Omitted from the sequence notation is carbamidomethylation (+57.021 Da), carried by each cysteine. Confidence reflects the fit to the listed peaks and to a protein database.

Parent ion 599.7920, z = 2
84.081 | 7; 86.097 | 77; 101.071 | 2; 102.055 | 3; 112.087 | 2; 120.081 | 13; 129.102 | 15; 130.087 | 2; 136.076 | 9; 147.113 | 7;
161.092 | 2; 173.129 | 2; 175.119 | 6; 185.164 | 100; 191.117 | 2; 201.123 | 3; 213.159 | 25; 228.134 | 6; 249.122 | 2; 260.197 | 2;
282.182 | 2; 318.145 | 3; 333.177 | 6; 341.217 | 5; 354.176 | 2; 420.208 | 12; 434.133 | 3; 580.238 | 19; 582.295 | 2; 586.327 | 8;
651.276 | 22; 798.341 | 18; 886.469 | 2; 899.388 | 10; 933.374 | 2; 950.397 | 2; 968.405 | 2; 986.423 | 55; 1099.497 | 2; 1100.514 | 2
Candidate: VISTFACSGEK [high, 99%]
Calculated mass: 1197.5700 Da
Mass error: -0.4 ppm
Matched intensity: 88%
Bond coverage: 9 of 10
Precursor neutral mass: 1197.569 Da
Fragment matches:
- 147.11: y1+
- 333.18: y3+
- 420.21: y4+
- 580.24: y5+
- 651.28: y6+
- 798.34: y7+
- 899.39: y8+
- 986.42: y9+
- 1099.50: y10+
- 213.16: b2+
- 129.10: y1-H2O+
- 130.09: y1-NH3+
- 968.41: y9-H2O+
- 282.18: b3-H2O+
- 185.16: a2+
- 173.13: IS-CO internal
- 201.12: IS internal
- 249.12: TF internal
- 434.13: CSGE internal
- 84.08: imm K-NH3
- 86.10: imm L/I
- 102.06: imm E
- 120.08: imm F
- 1100.51: y10+ isotope

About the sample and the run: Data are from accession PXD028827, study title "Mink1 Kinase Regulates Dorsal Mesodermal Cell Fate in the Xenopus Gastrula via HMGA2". This sample is of Xenopus tropicalis origin. The sample: material: whole embryo lysate, soluble fraction; genotype: wild type; treatment: uninjected control; time: stage 12. Spectrometer: LTQ Orbitrap Elite.